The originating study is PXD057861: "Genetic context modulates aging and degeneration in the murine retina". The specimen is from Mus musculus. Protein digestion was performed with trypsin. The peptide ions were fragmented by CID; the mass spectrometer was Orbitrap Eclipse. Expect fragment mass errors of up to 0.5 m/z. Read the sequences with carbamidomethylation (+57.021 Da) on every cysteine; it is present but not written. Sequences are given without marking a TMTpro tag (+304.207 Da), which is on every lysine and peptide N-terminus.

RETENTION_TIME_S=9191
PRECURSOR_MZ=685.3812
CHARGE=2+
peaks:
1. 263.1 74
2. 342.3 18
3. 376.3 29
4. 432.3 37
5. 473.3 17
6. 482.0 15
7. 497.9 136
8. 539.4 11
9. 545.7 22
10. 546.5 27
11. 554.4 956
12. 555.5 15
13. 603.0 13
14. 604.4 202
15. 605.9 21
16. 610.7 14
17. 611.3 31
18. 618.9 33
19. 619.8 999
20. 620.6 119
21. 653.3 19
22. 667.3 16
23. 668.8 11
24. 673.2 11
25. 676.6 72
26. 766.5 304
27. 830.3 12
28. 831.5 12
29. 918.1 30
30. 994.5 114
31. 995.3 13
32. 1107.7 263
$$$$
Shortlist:
1. SFNLPMLML, probability 99%
Modified residues: only the fixed ones | Share of listed intensity explained: 29% | Bond coverage: 3 of 8 | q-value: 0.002 | Protein: Histone deacetylase 1 (Hdac1, O09106) | Location: 290-298 | Measured neutral mass: 1368.748 Da
Annotated peaks:
263.1,y2
376.3,y3
604.4,y5
676.6,p-H2O^2
766.5,b4
994.5,b6
995.3,b6+i
1107.7,b7